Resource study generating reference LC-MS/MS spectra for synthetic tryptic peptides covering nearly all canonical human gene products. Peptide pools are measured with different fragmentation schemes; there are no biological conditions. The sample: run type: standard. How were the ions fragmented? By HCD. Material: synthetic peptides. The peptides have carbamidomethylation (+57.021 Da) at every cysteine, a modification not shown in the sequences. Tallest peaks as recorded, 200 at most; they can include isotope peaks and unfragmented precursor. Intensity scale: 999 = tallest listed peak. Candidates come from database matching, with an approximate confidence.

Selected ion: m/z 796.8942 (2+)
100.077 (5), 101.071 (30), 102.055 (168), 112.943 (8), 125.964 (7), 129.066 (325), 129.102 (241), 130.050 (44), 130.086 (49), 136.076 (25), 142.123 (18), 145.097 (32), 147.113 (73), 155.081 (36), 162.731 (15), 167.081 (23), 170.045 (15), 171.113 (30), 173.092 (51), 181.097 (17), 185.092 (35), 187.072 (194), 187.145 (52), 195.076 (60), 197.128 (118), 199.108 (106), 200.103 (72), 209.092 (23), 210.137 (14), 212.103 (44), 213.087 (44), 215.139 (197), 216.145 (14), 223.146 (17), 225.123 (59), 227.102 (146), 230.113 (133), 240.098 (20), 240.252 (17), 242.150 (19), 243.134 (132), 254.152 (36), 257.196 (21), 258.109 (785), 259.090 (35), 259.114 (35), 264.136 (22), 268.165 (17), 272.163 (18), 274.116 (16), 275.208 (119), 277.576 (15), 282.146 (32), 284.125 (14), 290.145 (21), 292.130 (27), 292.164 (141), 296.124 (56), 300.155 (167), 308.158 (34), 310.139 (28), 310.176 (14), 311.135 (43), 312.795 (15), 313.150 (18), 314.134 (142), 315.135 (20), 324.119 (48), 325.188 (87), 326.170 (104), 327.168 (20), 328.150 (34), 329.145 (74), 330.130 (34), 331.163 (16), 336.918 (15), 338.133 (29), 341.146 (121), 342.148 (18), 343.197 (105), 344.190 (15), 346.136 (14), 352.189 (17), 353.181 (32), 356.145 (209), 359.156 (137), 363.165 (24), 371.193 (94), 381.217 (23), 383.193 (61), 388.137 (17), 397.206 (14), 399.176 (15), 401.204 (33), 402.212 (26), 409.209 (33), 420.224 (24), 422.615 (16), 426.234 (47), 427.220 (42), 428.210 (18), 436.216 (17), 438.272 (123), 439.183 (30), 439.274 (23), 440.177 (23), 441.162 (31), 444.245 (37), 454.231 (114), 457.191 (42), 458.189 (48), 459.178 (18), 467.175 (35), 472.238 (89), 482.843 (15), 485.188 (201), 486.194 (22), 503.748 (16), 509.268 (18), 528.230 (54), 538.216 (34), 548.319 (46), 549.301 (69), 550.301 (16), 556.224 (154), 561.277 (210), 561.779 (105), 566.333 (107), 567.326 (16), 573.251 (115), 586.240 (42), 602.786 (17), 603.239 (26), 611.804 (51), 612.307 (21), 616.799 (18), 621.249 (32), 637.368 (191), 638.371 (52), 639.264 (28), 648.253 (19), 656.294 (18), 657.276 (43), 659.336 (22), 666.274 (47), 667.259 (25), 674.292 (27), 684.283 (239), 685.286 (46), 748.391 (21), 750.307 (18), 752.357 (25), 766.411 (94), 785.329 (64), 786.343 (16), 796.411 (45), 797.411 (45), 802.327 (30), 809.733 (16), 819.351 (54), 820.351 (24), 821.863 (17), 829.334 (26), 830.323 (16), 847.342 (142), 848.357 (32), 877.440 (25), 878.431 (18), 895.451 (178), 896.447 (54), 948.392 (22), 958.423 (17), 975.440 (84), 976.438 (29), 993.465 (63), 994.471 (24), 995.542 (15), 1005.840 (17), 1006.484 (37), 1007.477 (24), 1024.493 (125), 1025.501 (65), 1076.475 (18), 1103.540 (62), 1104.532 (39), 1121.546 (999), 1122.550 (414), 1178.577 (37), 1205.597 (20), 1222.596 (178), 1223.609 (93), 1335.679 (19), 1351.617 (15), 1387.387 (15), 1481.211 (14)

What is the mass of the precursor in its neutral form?
1591.774 Da, i.e. (m/z − 1.00728) × 2.

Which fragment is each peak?
147.113 is y(1) +K, 275.208 is y(2) +K, 438.272 is y(3) +Y, 566.333 is y(4) +Q, 637.368 is y(5) +A, 766.411 is y(6) +E, 895.451 is y(7) +E, 1024.493 is y(8) +E, 1121.546 is y(9) +P, 561.277 is y(9)++, 1222.596 is y(10) +T, 611.804 is y(10)++, 1335.679 is y(11) +L, 129.066 is b(2) +AG, 258.109 is b(3) +E, 371.193 is b(4) +L, 472.238 is b(5) +T, 129.102 is y(1)-H2O, 130.086 is y(1)-NH3, 257.196 is y(2)-H2O, 548.319 is y(4)-H2O, 549.301 is y(4)-NH3, 877.440 is y(7)-H2O, 878.431 is y(7)-NH3, 1006.484 is y(8)-H2O, 503.748 is y(8)-H2O++, 1103.540 is y(9)-H2O, 659.336 is y(11)-H2O++, 240.098 is b(3)-H2O, 353.181 is b(4)-H2O, 454.231 is b(5)-H2O, 101.071 is a(2), 230.113 is a(3), 343.197 is a(4), 444.245 is a(5), 171.113 is int(TP-CO), 181.097 is int(TP-H2O), 187.072 is int(GE), 187.145 is int(LT-CO), 197.128 is int(LT-H2O), 199.108 is int(TP), 200.103 is int(AQ), 209.092 is int(PE-H2O), 215.139 is int(LT), 225.123 is int(EL-H2O), 227.102 is int(PE), 243.134 is int(EL), 259.090 is int(EE), 264.136 is int(QY-CO), 282.146 is int(GEL-H2O), 292.130 is int(QY), 292.164 is int(YK), 300.155 is int(GEL), 310.139 is int(TPE-H2O), 311.135 is int(EAQ-H2O), 328.150 is int(TPE), 329.145 is int(EAQ), 330.130 is int(EEA), 338.133 is int(PEE-H2O), 356.145 is int(PEE), 363.165 is int(AQY), 388.137 is int(EEE), 401.204 is int(GELT), 420.224 is int(QYK), 457.191 is int(TPEE), 458.189 is int(EEAQ), 485.188 is int(PEEE), 556.224 is int(PEEEA), 684.283 is int(PEEEAQ), 102.055 is imm. E, 136.076 is imm. Y, 216.145 is int(LT) 13C, 259.114 is b(3) 13C, 439.274 is y(3) 13C, 486.194 is int(PEEE) 13C, 550.301 is y(4)-NH3 13C, 561.779 is y(9)++ 13C, 612.307 is y(10)++ 13C, 638.371 is y(5) 13C, 685.286 is int(PEEEAQ) 13C, 896.447 is y(7) 13C, 1025.501 is y(8) 13C, 1122.550 is y(9) 13C, 1223.609 is y(10) 13C

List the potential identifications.
AGELTPEEEAQYKK
ID confidence: 99%
Runners-up: -

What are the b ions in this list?
b2, b3, b4 and b5.

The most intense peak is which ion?
m/z 1121.546: y(9), the last 9 residues (PEEEAQYKK), charge 1+.